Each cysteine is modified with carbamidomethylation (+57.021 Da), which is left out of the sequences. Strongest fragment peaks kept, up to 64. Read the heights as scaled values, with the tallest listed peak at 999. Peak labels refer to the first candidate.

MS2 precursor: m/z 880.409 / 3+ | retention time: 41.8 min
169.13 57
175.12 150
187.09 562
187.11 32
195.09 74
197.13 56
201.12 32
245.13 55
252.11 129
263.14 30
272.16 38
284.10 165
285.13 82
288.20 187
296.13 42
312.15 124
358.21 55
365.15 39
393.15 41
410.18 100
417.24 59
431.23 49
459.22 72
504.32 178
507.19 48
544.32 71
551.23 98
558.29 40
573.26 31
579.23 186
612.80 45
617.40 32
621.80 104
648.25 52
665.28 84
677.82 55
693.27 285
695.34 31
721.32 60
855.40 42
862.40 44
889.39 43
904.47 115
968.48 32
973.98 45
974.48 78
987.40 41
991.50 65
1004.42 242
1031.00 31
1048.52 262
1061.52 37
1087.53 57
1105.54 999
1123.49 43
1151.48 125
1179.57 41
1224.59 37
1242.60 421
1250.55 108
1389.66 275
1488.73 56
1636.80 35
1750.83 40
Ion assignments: none made
Proposed peptide: unassigned
Measured neutral mass: 2638.205 Da

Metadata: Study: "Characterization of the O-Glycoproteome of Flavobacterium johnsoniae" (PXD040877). Organism: Flavobacterium johnsoniae UW101. Conditions of this sample: strain: UW101; material: soluble fraction; extract: SDS-PAGE gel bands, trypsin digest. Protease used: trypsin. For these measurements the instrument was Orbitrap Fusion Lumos.